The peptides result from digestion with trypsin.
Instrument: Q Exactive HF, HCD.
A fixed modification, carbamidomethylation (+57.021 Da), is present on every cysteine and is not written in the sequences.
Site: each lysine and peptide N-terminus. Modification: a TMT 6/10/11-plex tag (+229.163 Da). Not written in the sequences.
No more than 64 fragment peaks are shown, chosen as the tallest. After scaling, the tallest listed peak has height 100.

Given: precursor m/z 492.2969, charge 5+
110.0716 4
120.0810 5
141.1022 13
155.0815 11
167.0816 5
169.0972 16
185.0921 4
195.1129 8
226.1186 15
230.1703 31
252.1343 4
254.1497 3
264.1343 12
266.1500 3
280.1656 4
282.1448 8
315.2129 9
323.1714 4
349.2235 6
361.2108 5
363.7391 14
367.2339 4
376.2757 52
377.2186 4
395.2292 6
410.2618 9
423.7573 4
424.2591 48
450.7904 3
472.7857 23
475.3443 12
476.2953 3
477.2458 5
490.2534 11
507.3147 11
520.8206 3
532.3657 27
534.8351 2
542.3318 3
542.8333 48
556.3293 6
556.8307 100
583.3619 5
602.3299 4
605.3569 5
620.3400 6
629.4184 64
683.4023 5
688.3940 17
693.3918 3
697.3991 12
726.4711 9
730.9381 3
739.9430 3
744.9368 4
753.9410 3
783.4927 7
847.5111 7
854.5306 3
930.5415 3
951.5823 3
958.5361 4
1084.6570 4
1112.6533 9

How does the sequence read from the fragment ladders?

The neutral mass is 2456.448 Da for the 5+ precursor at m/z 492.2969.

With water plus a proton (19.018) as the starting point, the y ladder from the C-terminus reads:
y1 376.2757: +357.2579 = K(+229.16)
y2 475.3443: +99.0686 = V
y3 532.3657: +57.0214 = G
y4 629.4184: +97.0527 = P
y5 726.4711: +97.0527 = P
y6 783.4927: +57.0216 = G
y7 854.5306: +71.0379 = A
y8 951.5823: +97.0517 = P
Difference between MH+ and the last y ion: 1505.87 = a stretch that the mass alone does not identify

b ions, from the N-terminus, starting at a proton (1.007):
b1 361.2108: +360.2035 = M with the terminal +229.16
b2 490.2534: +129.0426 = E
b3 847.5111: +357.2577 = K(+229.16)
b(n) 1112.6533: +265.1422 = a stretch that the mass alone does not identify

From b 1112.6533, y 951.5823 and the neutral mass: 394.23 = a stretch that the mass alone does not identify

So far the sequence reads MEK<gap 265.1422><gap 394.23>PAGPPGVK, with masses in place of the unread parts.

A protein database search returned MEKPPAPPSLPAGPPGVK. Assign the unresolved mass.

- PPA: calculated 265.143, observed 265.1422
- PPSL: calculated 394.222, observed 394.23
Peptide mass: 2456.443 Da (calculated).

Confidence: very strong, 99%
Annotated peaks: b6++ 556.83 | y4 629.42 | y1 376.28 | b3++ 424.26 | cleaved tag 230.17 | y3 532.37 | b4++ 472.79 | b9-H2O++ 688.39 | internal-PA 169.10 | internal-PAG 226.12 | y5++ 363.74 | internal-PA-CO 141.10 | y2 475.34 | b9++ 697.40 | internal-PPS-H2O 264.13 | internal-GP 155.08 | b2 490.25 | y5 726.47 | y4++ 315.21 | b6 1112.65 | internal-PPS 282.14 | internal-PP 195.11 | y6 783.49 | b3 847.51 | internal-PPSL 395.23 | internal-PAGPPG 477.25 | b1 361.21 | internal-PS-H2O 167.08 | b7++ 605.36 | b10-H2O++ 744.94 | internal-GPP 252.13 | internal-PAGP 323.17 | a6 1084.66 | internal-PS 185.09 | b10++ 753.94 | y8 951.58 | y8++ 476.30 | y7 854.53 | internal-PGV 254.15 | internal-PPA 266.15